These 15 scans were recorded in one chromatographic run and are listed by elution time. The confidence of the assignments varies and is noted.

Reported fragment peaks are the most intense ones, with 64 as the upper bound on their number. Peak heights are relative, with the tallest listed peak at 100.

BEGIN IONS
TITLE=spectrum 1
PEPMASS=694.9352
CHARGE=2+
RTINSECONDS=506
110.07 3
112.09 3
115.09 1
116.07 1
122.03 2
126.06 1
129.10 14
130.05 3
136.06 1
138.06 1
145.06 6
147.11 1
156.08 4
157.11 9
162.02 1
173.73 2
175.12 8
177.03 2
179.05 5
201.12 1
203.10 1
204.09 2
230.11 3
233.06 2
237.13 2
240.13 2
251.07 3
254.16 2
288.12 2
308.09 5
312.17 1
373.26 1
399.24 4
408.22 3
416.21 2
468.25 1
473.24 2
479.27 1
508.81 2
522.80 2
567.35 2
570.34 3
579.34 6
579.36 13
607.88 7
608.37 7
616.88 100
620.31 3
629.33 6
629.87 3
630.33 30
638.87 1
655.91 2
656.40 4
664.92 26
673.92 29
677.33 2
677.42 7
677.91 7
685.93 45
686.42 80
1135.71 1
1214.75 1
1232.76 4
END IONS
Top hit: RPPQPVKGRVVR, 90%
Calculated monoisotopic mass: 1387.8524 Da
Taxon: Mus musculus
Order not fixed by the main ion series: P3-Q4, P5-R9
Peak assignments: 616.88 y(11) 2+, 686.42 prec-NH3 2+, 685.93 prec-H2O 2+, 157.11 y(1)-H2O, 175.12 y(1), 607.88 b(11) 2+, 608.37 y(11)-NH3 2+, 1232.76 y(11), 112.09 immonium R-NH3, 237.13 b(2)-NH3, 254.16 b(2), 508.81 b(9) 2+, 1214.75 b(11), 479.27 b(4), 373.26 y(3), 1135.71 y(10)

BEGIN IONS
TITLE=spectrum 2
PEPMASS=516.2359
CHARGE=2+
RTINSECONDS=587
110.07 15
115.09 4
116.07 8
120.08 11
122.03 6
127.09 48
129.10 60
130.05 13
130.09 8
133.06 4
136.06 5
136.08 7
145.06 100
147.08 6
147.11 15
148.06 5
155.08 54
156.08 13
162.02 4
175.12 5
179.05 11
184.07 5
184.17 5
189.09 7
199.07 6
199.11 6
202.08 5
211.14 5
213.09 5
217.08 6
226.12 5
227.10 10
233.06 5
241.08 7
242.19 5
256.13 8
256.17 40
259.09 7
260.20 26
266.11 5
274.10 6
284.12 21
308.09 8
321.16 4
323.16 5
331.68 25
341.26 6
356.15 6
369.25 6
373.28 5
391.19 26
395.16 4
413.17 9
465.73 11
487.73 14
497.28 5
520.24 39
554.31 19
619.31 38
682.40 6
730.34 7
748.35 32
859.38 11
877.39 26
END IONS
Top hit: GPEEVESRE, 99%
Calculated monoisotopic mass: 1030.4567 Da
Order not fixed by the main ion series: S7-R8
Peak assignments: 155.08 b(2), 127.09 a(2), 520.24 y(4), 619.31 y(5), 748.35 y(6), 391.19 y(3), 877.39 y(7), 284.12 b(3), 487.73 y(8) 2+, 130.05 y(1)-H2O, 859.38 y(7)-H2O, 413.17 b(4), 256.13 a(3), 730.34 y(6)-H2O, 356.15 PEE internal, 266.11 b(3)-H2O, 148.06 y(1), 395.16 b(4)-H2O

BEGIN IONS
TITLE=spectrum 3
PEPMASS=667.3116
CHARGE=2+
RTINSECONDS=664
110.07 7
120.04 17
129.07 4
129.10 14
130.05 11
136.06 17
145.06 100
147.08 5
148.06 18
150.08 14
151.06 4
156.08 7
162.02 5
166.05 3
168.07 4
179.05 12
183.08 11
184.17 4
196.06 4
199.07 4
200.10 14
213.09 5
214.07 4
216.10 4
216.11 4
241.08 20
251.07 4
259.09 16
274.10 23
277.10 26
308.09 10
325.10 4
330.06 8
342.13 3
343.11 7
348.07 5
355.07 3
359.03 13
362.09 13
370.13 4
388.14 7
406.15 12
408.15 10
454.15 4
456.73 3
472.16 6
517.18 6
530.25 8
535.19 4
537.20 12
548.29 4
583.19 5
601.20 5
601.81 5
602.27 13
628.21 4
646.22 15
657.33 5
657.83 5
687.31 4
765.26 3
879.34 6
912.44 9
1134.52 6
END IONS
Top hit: AQGQYVHTGSSGAA, 60%
Peak assignments: 200.10 b(2), 183.08 b(2)-NH3, 530.25 b(5)-H2O, 110.07 immonium H, 1134.52 y(12), 687.31 y(8)

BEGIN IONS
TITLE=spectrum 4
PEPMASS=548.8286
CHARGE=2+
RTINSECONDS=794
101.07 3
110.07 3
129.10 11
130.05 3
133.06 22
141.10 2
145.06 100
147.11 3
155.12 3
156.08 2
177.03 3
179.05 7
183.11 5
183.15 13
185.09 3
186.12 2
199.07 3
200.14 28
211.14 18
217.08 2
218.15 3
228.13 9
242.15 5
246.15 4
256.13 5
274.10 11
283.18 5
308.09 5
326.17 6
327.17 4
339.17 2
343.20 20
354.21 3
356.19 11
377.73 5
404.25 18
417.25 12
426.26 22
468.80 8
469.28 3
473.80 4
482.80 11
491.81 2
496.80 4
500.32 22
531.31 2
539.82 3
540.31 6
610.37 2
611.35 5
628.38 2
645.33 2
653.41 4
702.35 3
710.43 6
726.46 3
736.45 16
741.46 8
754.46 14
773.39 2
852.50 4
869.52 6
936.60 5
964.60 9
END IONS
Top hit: NLQLQPGKAK, 90%
Calculated monoisotopic mass: 1095.6400 Da
Order not fixed by the main ion series: P6-K8
Peak assignments: 200.14 a(2), 500.32 y(5), 356.19 b(3), 129.10 y(1)-H2O, 228.13 b(2), 741.46 y(7), 869.52 y(8), 540.31 prec-NH3 2+, 283.18 PGK internal, 242.15 y(5)-NH3 2+, 611.35 y(6)-NH3, 852.50 y(8)-NH3, 218.15 y(2), 539.82 prec-H2O 2+, 354.21 PGKA internal, 147.11 y(1), 469.28 b(4), 101.07 immonium Q, 628.38 y(6), 339.17 b(3)-NH3, 491.81 y(9) 2+

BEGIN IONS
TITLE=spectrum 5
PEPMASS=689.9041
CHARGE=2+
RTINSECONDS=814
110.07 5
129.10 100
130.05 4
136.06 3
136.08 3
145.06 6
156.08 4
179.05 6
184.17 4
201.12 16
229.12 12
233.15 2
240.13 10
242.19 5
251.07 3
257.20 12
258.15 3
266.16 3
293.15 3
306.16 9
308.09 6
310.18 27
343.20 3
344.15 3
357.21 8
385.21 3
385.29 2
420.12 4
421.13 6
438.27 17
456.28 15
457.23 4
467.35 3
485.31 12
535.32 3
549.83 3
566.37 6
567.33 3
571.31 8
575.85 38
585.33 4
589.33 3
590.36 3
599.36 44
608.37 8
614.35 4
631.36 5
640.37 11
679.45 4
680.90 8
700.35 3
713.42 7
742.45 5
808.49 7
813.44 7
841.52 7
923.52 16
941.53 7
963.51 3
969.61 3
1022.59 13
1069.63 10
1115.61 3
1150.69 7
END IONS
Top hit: VEKVDELKKKY, 99%
Calculated monoisotopic mass: 1377.7868 Da
Taxon: Mus musculus
Order not fixed by the main ion series: none
Peak assignments: 599.36 b(10) 2+, 575.85 y(9) 2+, 310.18 y(2), 438.27 y(3), 923.52 y(7), 201.12 a(2), 456.28 b(4), 1022.59 y(8), 229.12 b(2), 257.20 KK internal, 640.37 y(10) 2+, 240.13 EK-H2O internal, 1069.63 b(9), 357.21 b(3), 571.31 b(5), 680.90 prec-H2O 2+, 1150.69 y(9), 941.53 b(8), 808.49 y(6), 813.44 b(7), 566.37 y(4), 631.36 y(10)-H2O 2+, 242.19 LK internal, 679.45 y(5), 457.23 VDEL internal, 700.35 b(6), 344.15 VDE internal, 535.32 b(9) 2+, 293.15 y(2)-NH3, 343.20 KVD internal, 136.08 immonium Y, 258.15 EK internal, 567.33 y(9)-NH3 2+, 590.36 b(10)-H2O 2+, 385.29 KKK internal

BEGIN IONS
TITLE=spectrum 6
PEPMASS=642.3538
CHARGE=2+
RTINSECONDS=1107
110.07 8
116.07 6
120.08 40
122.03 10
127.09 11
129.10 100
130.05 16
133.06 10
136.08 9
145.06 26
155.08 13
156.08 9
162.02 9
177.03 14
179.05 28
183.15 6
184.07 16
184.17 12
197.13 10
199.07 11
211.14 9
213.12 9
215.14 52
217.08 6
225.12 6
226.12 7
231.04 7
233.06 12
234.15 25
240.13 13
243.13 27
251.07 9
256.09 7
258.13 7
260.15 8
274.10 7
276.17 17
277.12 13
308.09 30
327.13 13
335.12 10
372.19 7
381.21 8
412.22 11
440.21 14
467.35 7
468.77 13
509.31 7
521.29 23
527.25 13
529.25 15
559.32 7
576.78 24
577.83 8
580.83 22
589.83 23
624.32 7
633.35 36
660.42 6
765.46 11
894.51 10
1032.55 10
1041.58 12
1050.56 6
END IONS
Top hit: ELFEKQKFKS, 99%
Calculated monoisotopic mass: 1282.6921 Da
Taxon: Mus musculus
Order not fixed by the main ion series: K5-Q6
Peak assignments: 215.14 a(2), 120.08 immonium F, 633.35 prec-H2O 2+, 243.13 b(2), 234.15 y(2), 521.29 y(8) 2+, 589.83 b(9) 2+, 580.83 b(9)-H2O 2+, 1041.58 y(8), 765.46 y(6), 1032.55 b(8)-H2O, 894.51 y(7), 577.83 y(9) 2+, 381.21 y(3), 509.31 y(4), 372.19 b(3)-H2O, 225.12 b(2)-H2O, 1050.56 b(8)

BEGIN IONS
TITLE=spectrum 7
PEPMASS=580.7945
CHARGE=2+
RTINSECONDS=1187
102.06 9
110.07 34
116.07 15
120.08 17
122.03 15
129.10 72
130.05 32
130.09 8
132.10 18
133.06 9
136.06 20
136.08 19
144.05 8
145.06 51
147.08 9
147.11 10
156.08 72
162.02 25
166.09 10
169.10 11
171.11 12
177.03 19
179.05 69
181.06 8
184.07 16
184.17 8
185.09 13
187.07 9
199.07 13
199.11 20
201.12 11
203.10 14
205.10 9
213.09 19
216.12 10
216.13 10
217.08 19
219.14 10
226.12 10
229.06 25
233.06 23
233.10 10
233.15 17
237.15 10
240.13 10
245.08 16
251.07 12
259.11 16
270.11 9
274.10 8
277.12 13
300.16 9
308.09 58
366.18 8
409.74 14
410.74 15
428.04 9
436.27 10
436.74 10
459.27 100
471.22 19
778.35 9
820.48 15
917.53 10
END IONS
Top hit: KELADENQTL, 60%
Peak assignments: 132.10 y(1), 233.15 y(2), 240.13 b(2)-H2O, 102.06 immonium E

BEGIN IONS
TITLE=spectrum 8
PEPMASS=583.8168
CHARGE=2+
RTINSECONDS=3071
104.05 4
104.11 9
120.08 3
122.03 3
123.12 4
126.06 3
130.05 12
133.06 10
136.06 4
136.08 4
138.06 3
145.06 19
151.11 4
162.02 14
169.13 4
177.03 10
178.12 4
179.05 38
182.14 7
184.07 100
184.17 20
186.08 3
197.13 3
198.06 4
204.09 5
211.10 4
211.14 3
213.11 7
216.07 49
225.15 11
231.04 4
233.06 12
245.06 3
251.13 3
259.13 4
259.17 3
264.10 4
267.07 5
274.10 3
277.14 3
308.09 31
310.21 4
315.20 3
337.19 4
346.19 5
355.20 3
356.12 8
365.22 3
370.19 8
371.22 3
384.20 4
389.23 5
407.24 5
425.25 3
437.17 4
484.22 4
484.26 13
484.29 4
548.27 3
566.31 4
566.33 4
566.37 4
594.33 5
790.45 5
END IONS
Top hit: PASVAPAPVLMN, 90%
Calculated monoisotopic mass: 1165.6165 Da
Taxon: Mus musculus
Order not fixed by the main ion series: P1-V4, A5-A7, P8-V9
Peak assignments: 133.06 y(1), 594.33 b(7), 790.45 b(9), 566.33 a(7), 104.05 immonium M, 264.10 y(2), 337.19 b(4)-H2O, 355.20 b(4)

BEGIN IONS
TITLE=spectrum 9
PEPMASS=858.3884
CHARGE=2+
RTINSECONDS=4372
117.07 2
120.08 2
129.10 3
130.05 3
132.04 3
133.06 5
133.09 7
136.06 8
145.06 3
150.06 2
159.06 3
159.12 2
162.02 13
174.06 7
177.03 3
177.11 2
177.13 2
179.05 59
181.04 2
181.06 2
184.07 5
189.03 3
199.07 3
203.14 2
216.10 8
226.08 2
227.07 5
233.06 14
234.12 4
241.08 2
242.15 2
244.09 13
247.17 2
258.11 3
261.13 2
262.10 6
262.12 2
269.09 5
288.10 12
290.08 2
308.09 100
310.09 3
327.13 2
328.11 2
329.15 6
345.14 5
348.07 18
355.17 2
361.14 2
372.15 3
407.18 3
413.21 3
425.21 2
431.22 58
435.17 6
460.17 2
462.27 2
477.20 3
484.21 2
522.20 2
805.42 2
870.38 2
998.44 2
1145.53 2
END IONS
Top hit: (+42.01)-MNFSGKYQLQSQEN, 90%
Calculated monoisotopic mass: 1714.7621 Da
Taxon: Mus musculus
Order not fixed by the main ion series: G5-Y7, L9-Q10, S11-Q12
Peak assignments: 244.09 y(2)-H2O, 288.10 b(2), 174.06 b(1), 262.10 y(2), 435.17 b(3), 133.06 y(1), 477.20 y(4), 372.15 y(3)-H2O, 407.18 a(3), 998.44 b(8), 522.20 b(4), 120.08 immonium F, 460.17 y(4)-NH3, 870.38 b(7)

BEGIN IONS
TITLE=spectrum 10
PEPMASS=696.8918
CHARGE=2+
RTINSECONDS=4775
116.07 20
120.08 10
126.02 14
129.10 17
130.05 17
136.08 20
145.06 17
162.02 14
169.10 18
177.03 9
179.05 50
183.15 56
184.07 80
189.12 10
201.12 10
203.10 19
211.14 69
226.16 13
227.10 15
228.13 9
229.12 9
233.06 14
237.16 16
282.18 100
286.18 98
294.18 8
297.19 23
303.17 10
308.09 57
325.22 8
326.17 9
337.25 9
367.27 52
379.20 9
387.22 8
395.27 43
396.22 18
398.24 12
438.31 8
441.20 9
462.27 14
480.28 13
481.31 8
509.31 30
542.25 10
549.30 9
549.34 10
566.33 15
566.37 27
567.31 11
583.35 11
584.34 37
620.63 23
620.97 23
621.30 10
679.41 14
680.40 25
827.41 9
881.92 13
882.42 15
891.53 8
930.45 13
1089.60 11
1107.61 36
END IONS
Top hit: PKVIQPEVDTPLG, 99%
Calculated monoisotopic mass: 1391.7660 Da
Taxon: Mus musculus
Order not fixed by the main ion series: P1-K2, P6-V8, L12-G13
Peak assignments: 286.18 y(3), 1107.61 b(10), 566.37 b(5), 226.16 b(2), 1089.60 b(10)-H2O, 189.12 y(2), 549.34 b(5)-NH3, 827.41 y(8), 325.22 b(3), 387.22 y(4), 891.53 b(8), 438.31 b(4)

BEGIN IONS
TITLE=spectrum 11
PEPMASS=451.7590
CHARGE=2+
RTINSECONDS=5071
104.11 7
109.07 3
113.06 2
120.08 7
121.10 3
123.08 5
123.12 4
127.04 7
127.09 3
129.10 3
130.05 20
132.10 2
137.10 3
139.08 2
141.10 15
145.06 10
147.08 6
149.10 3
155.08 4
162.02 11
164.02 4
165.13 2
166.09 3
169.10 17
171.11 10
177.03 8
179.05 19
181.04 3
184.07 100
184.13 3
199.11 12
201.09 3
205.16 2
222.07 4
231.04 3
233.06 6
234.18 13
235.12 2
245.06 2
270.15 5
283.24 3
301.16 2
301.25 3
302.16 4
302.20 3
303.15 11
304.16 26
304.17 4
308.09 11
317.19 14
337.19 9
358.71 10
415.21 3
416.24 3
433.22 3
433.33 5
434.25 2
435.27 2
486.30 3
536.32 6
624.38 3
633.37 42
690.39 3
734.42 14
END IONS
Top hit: APTPTLRF, 99%
Calculated monoisotopic mass: 901.5022 Da
Taxon: Mus musculus
Order not fixed by the main ion series: L6-R7
Peak assignments: 633.37 y(5), 169.10 b(2), 141.10 a(2), 734.42 y(6), 317.19 y(5) 2+, 358.71 y(6)-H2O 2+, 120.08 immonium F, 536.32 y(4), 270.15 b(3), 416.24 y(7) 2+, 166.09 y(1), 435.27 y(3)

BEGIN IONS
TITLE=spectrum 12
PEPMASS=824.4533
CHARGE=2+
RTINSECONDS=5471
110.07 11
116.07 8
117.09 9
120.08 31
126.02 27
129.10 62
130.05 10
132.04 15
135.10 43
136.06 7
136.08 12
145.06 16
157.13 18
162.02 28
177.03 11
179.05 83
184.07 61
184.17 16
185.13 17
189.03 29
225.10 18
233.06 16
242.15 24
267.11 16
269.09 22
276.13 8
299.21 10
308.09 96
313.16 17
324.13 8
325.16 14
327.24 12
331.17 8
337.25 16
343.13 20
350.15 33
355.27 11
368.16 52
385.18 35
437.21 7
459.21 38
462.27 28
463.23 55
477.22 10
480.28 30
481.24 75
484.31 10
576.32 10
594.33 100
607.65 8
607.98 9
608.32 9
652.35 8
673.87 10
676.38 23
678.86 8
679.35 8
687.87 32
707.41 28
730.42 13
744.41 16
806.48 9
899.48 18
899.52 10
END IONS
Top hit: KLIESKEAFQEALAA, 90%
Calculated monoisotopic mass: 1646.8879 Da
Taxon: Mus musculus
Order not fixed by the main ion series: K1-I3, S5-A8, F9-E11
Peak assignments: 687.87 b(12) 2+, 120.08 immonium F, 744.41 b(13) 2+, 355.27 b(3), 484.31 b(4), 899.52 b(8), 679.35 b(12)-NH3 2+, 652.35 b(11) 2+, 678.86 b(12)-H2O 2+

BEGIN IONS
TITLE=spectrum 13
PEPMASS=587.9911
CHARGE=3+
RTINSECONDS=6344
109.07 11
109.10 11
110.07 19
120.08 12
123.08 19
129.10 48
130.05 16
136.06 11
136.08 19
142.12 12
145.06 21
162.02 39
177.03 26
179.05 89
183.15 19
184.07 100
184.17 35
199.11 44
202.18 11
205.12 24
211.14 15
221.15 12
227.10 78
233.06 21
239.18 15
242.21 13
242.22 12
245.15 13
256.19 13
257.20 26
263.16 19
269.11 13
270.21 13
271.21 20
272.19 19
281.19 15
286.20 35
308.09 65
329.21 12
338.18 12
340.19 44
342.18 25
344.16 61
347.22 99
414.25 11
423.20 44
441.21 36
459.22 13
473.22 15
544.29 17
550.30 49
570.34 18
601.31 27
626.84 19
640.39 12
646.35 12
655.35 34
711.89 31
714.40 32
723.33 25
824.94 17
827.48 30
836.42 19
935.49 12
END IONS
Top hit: IPELGPNDVLLKMHSV, 99%
Calculated monoisotopic mass: 1760.9495 Da
Taxon: Mus musculus
Order not fixed by the main ion series: P6-D8, S15-V16
Peak assignments: 550.30 y(15) 3+, 340.19 b(3), 655.35 y(12) 2+, 714.40 y(6), 711.89 y(13) 2+, 827.48 y(7), 601.31 y(5), 342.18 y(3), 205.12 y(2), 110.07 immonium H, 626.84 y(11) 2+, 836.42 b(8), 183.15 a(2), 824.94 y(15) 2+, 473.22 y(4), 211.14 b(2), 935.49 b(9), 646.35 y(12)-H2O 2+, 414.25 y(7) 2+

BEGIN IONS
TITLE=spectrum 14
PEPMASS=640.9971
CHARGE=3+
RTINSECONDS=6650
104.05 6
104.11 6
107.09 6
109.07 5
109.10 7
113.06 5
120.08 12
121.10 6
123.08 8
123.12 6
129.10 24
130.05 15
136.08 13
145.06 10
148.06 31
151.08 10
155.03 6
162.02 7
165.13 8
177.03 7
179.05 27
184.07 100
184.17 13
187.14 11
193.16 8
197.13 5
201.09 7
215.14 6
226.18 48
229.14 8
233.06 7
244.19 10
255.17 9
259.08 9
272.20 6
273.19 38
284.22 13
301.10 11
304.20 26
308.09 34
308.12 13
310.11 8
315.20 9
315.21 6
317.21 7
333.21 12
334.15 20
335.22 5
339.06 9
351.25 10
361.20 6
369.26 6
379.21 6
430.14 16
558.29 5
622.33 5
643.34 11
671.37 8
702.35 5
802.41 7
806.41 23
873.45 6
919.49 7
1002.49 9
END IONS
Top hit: NSVKEIMAEIYKNGPVE, 99%
Calculated monoisotopic mass: 1919.9663 Da
Taxon: Mus musculus
Order not fixed by the main ion series: N1-E5, K12-V16
Peak assignments: 184.07 b(2)-H2O, 148.06 y(1), 806.41 y(7), 130.05 y(1)-H2O, 136.08 immonium Y, 643.34 y(6), 1002.49 b(9), 671.37 b(6), 802.41 b(7), 919.49 y(8), 873.45 b(8), 104.05 immonium M, 558.29 b(5)

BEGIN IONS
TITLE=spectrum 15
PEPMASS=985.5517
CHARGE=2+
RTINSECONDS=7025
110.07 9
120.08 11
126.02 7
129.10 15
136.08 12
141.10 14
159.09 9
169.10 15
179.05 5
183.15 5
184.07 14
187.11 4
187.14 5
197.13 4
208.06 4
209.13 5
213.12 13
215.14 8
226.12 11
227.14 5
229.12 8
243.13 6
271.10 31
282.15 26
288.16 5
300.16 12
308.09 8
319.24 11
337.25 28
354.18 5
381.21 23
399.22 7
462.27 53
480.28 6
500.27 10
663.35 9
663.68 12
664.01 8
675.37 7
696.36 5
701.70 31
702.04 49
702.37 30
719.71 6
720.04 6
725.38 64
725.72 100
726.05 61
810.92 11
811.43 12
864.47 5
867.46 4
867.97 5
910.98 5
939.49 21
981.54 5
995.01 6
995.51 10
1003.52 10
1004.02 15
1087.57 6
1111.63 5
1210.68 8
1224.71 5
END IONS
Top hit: (+42.01)-AVSVTPIRDTKWLTLEV, 90%
Calculated monoisotopic mass: 1969.0884 Da
Taxon: Mus musculus
Order not fixed by the main ion series: A1-V2, P6-D9, T10-K11, W12-V17
Peak assignments: 282.15 b(3)-H2O, 381.21 b(4)-H2O, 213.12 b(2), 300.16 b(3), 500.27 b(5), 159.09 immonium W, 229.12 y(2)-H2O, 1210.68 b(11), 399.22 b(4), 1087.57 y(9)-NH3, 981.54 b(9)

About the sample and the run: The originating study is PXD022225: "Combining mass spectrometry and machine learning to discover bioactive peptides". Sample from Mus musculus. The sample: material: liver; strain: C57BL/KS; genotype: Lepr db/+; health: lean control; time: age 15 weeks. These are peptides measured without any protease digest. Fragmentation: HCD.